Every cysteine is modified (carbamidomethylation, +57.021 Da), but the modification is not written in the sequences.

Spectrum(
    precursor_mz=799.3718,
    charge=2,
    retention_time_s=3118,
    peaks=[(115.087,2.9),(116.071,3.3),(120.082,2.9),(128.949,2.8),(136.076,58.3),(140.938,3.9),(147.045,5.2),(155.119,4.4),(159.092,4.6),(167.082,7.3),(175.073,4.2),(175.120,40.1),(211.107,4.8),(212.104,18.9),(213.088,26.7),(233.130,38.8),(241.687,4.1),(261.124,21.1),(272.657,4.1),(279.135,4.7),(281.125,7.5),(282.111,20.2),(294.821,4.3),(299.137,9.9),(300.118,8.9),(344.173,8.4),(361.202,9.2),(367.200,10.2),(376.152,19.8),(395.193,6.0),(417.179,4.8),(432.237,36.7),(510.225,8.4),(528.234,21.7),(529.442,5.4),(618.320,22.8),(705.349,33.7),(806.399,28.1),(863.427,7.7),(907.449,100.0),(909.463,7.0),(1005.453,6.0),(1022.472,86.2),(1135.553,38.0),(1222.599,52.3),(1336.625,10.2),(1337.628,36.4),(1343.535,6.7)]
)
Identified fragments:
* 175.120 = y1
* 361.202 = y2
* 432.237 = y3
* 618.320 = y4
* 705.349 = y5
* 806.399 = y6
* 907.449 = y7
* 1022.472 = y8
* 1135.553 = y9
* 1222.599 = y10
* 1337.628 = y11
* 261.124 = b2
* 376.152 = b3
* 344.173 = y2-NH3
* 395.193 = y6-NH3++
* 1005.453 = y8-NH3
* 233.130 = a2
* 213.088 = int(PN[+0.9840])
* 282.111 = int(PN[+0.9840]S-H2O)
* 300.118 = int(PN[+0.9840]S)
* 528.234 = int(PN[+0.9840]SLD)
* 136.076 = immonium Y
* 159.092 = immonium W
Peptide: YPN[+0.9840]SLDTTSWAWR, confident, 99%
Mods: deamidation on N3
Elemental formula: C73H100N18O23
Monoisotopic mass: 1596.7209 Da
Precursor error: +5.1 ppm
Explained intensity: 82%
Bond coverage: 11 of 12
Protein: Lysophospholipid acyltransferase LPCAT4 (LPCAT4, Q643R3)
Residues: 233-245
Order not fixed by the main ion series: Y1-P2

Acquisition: Source organism: Homo sapiens. Enzymatic digestion was performed using trypsin. Fragmentation = HCD.